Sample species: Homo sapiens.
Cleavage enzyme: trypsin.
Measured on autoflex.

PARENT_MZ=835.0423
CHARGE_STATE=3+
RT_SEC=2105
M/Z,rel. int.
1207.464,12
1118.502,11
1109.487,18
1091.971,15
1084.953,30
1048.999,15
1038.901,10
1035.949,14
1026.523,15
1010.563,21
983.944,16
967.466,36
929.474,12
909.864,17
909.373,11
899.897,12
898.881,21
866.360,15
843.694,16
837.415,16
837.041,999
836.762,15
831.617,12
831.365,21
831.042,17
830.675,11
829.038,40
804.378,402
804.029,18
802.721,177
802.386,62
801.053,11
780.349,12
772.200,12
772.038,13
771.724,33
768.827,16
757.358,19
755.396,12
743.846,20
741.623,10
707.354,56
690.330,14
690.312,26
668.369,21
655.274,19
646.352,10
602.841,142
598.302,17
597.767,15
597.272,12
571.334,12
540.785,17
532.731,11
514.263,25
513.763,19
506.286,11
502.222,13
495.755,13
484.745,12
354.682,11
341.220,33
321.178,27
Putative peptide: RHQDGLPYIDDS[+79.9663]PSSSPHLSSK 0.99
Elemental formula: C103H160N31O40P | Calculated mass: 2502.1176 Da | Precursor mass error: -5.0 ppm | Intensity explained: 18% | Bonds covered: 12 of 21 | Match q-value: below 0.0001 | Residues whose order the peaks leave open: R1-D4, G5-L6, P7-Y8, P17-L19, S20-K22
Assigned peaks: 802.386 -> precursor-H3PO4³⁺, 707.354 -> b6, 829.038 -> precursor-H2O³⁺, 967.466 -> b8, 321.178 -> y3, 690.312 -> b12-H3PO4²⁺, 898.881 -> y16²⁺, 668.369 -> y6, 831.365 -> b14²⁺, 513.763 -> y10²⁺, 540.785 -> b9²⁺, 598.302 -> b10²⁺, 909.864 -> b16-NH3²⁺, 768.827 -> y14²⁺, 983.944 -> y18²⁺, 1091.971 -> b19²⁺, 1026.523 -> y10, 866.360 -> b15-NH3²⁺, 690.330 -> b6-NH3, 755.396 -> y7, 929.474 -> y9, 597.272 -> y11²⁺, 909.373 -> b16-H2O²⁺